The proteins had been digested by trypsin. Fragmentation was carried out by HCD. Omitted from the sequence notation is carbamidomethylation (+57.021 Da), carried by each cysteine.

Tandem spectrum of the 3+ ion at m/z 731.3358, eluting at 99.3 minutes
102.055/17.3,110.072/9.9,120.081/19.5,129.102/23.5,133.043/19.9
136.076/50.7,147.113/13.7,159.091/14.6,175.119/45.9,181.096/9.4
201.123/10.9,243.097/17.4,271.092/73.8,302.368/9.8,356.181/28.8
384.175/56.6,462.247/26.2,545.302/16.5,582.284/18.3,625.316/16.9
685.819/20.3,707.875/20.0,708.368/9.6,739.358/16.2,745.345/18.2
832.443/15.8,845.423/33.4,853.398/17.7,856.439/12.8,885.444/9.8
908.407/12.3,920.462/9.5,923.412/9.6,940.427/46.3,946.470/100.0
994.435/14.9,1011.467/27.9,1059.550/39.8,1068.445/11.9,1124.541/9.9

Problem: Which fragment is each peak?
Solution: 175.119 y1, 462.247 y4, 625.316 y5, 739.358 y6, 853.398 y7, 940.427 y8, 1011.467 y9, 1124.541 y10, 582.284 b6, 745.345 b7, 908.407 b8, 1068.445 b9, 923.412 y8-NH3, 994.435 y9-NH3, 133.043 imm C(cam), 136.076 imm Y

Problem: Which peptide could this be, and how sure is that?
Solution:
1) (pyro)-QKDAGVYYCLASNNYGMVR: 99%

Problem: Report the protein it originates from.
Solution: Contactin-1 (Cntn1, P12960, Mus musculus), residues 106 to 124.

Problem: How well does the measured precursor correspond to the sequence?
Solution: The error is +1.3 ppm, given a calculated m/z of 731.3348.

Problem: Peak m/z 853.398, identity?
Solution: The ion y7 gives the peak at m/z 853.398; it corresponds to the last 7 residues (NNYGMVR), charge 1+.